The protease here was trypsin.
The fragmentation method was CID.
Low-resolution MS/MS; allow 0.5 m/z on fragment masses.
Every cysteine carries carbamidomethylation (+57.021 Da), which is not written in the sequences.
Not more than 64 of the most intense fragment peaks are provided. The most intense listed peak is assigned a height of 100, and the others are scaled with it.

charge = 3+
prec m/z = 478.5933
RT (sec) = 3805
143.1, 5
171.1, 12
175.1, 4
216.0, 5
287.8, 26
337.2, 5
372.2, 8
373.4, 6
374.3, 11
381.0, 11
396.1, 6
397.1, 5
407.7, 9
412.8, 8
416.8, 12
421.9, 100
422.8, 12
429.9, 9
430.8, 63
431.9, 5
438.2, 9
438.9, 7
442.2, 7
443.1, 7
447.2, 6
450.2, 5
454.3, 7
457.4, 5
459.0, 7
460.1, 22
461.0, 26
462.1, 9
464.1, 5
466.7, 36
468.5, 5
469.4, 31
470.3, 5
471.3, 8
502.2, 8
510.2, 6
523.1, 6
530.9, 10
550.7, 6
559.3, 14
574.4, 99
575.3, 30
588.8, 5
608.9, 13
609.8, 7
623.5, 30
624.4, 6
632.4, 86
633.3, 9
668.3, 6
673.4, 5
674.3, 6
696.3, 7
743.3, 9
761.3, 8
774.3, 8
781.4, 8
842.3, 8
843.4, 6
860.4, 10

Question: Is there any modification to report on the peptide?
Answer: No, nothing to report.

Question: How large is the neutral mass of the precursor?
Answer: 1432.758 Da, from (m/z − 1.00728) × 3.

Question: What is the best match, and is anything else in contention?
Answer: GISMAVDSVVTNLK [almost certain, 99%]

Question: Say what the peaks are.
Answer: a2 = 143.1 | b2 = 171.1 | y5++ = 287.8 | y3 = 374.3 | y7++ or b8++ = 381.0 | b9-H2O++ = 421.9 | b9++ = 430.8 | y8++ = 438.2 | b5-H2O = 442.2 | b5 = 460.1 | b10-H2O++ = 471.3 | b11++ = 530.9 | b6 = 559.3 | y5 = 574.4 | y5 M+1 = 575.3 | y11++ = 588.8 | y12-H2O++ = 623.5 | y12++ = 632.4 | y6 = 673.4 | b7 = 674.3 | b8 = 761.3 | b9-H2O = 842.3 | b9 = 860.4

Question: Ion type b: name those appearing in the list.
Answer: b2, b5, b6, b7, b8, b9 and b11.

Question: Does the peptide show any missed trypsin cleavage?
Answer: Count: 0.